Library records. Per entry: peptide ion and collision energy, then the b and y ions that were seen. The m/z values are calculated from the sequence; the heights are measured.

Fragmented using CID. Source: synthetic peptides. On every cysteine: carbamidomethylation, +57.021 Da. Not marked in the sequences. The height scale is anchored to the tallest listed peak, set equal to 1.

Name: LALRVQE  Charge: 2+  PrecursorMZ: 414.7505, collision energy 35
[148.060,0.170] "y1"
[185.128,0.400] "b2"
[227.660,0.030] "b4²⁺"
[276.119,0.070] "y2"
[277.195,0.010] "b5²⁺"
[298.213,0.070] "b3"
[322.690,0.050] "y5²⁺"
[341.224,0.250] "b6²⁺"
[358.208,0.050] "y6²⁺"
[375.187,0.070] "y3"
[454.314,0.100] "b4"
[531.289,0.150] "y4"
[553.382,0.150] "b5"
[644.373,1.000] "y5"
[681.441,0.440] "b6"
[715.410,0.140] "y6"

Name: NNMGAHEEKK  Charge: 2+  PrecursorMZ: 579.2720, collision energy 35
[229.093,0.330] "b2"
[275.208,0.310] "y2"
[313.129,0.020] "b6²⁺"
[335.680,0.020] "y5²⁺"
[360.134,0.210] "b3"
[371.198,0.030] "y6²⁺"
[377.650,0.010] "b7²⁺"
[399.709,0.040] "y7²⁺"
[404.250,0.150] "y3"
[417.155,0.050] "b4"
[442.172,0.030] "b8²⁺"
[465.229,0.290] "y8²⁺"
[488.192,0.110] "b5"
[506.219,0.200] "b9²⁺"
[522.251,0.310] "y9²⁺"
[533.293,0.300] "y4"
[625.251,0.190] "b6"
[670.352,0.330] "y5"
[741.389,0.150] "y6"
[754.294,0.330] "b7"
[798.410,1.000] "y7"
[883.336,0.680] "b8"
[929.451,0.470] "y8"
[1011.431,0.460] "b9"

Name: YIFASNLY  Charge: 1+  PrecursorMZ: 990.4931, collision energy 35
[424.223,0.030] "b3"
[495.260,0.060] "b4"
[496.240,0.020] "y4"
[567.277,0.030] "y5"
[582.292,0.050] "b5"
[696.335,0.180] "b6"
[714.346,0.140] "y6"
[809.419,1.000] "b7"
[827.430,0.020] "y7"

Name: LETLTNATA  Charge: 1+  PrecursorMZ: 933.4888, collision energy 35
[344.182,0.030] "b3"
[376.183,0.020] "y4"
[477.230,0.020] "y5"
[558.313,0.130] "b5"
[590.314,0.080] "y6"
[672.356,0.140] "b6"
[691.362,0.010] "y7"
[743.393,0.960] "b7"
[820.405,0.020] "y8"
[844.441,1.000] "b8"

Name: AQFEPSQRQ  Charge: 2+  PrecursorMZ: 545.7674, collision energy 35
[200.103,0.220] "b2"
[303.178,0.050] "y2"
[308.164,0.030] "y5²⁺"
[347.171,0.200] "b3"
[372.685,0.110] "y6²⁺"
[431.236,0.050] "y3"
[446.220,0.210] "y7²⁺"
[472.733,0.040] "b8²⁺"
[476.214,0.510] "b4"
[510.249,0.070] "y8²⁺"
[518.268,0.200] "y4"
[573.267,0.020] "b5"
[615.321,1.000] "y5"
[744.363,0.280] "y6"
[788.357,0.050] "b7"
[891.432,0.550] "y7"
[944.458,0.090] "b8"

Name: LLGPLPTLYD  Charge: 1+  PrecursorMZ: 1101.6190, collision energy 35
[494.334,0.050] "b5"
[511.240,0.010] "y4"
[608.293,0.630] "y5"
[692.434,0.140] "b7"
[721.377,0.020] "y6"
[805.518,0.480] "b8"
[818.429,0.150] "y7"
[875.451,0.770] "y8"
[968.582,1.000] "b9"
[988.535,0.040] "y9"

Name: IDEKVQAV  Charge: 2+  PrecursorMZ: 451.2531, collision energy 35
[189.123,0.210] "y2"
[229.118,0.530] "b2"
[317.182,0.060] "y3"
[337.198,0.110] "y6²⁺"
[357.195,0.030] "b6²⁺"
[358.161,0.100] "b3"
[392.714,0.710] "b7²⁺"
[394.711,0.010] "y7²⁺"
[416.250,0.060] "y4"
[486.256,0.040] "b4"
[544.345,0.160] "y5"
[585.324,0.100] "b5"
[673.388,1.000] "y6"
[713.383,0.410] "b6"
[784.420,0.460] "b7"
[788.415,0.450] "y7"

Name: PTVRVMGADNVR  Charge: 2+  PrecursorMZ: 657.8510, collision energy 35
[274.187,0.020] "y2"
[371.207,0.100] "b7²⁺"
[388.230,0.780] "y3"
[454.277,0.120] "b4"
[464.239,0.040] "b9²⁺"
[503.257,0.040] "y4"
[509.267,0.040] "y9²⁺"
[521.261,0.120] "b10²⁺"
[553.346,0.060] "b5"
[558.801,0.060] "y10²⁺"
[570.795,0.060] "b11²⁺"
[574.294,0.040] "y5"
[609.325,0.040] "y11²⁺"
[631.316,0.180] "y6"
[684.386,0.080] "b6"
[741.408,0.020] "b7"
[762.356,0.240] "y7"
[812.445,0.080] "b8"
[861.425,0.260] "y8"
[927.472,1.000] "b9"
[1041.515,0.140] "b10"
[1140.583,0.160] "b11"

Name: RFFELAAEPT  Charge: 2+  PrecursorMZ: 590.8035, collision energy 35
[217.118,0.380] "y2"
[346.161,0.060] "y3"
[347.190,0.010] "b5²⁺"
[417.198,0.040] "y4"
[418.227,0.030] "b7²⁺"
[482.748,0.080] "b8²⁺"
[488.235,0.040] "y5"
[531.274,0.150] "b9²⁺"
[580.288,0.020] "b4"
[693.372,0.070] "b5"
[764.409,0.100] "b6"
[835.446,0.200] "b7"
[964.489,1.000] "b8"

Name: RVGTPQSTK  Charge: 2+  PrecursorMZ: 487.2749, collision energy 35
[147.113,0.216] "y1"
[248.160,0.135] "y2"
[256.177,0.081] "b2"
[280.656,0.081] "y5²⁺"
[313.198,0.081] "b3"
[320.182,0.081] "b6²⁺"
[335.193,0.378] "y3"
[359.690,0.189] "y7²⁺"
[363.698,0.135] "b7²⁺"
[409.224,1.000] "y8²⁺"
[414.246,0.838] "b4"
[463.251,0.595] "y4"
[511.299,0.081] "b5"
[560.304,0.676] "y5"
[639.357,0.946] "b6"
[661.352,0.027] "y6"
[718.373,0.081] "y7"
[726.389,0.459] "b7"
[817.441,0.216] "y8"
[827.437,0.432] "b8"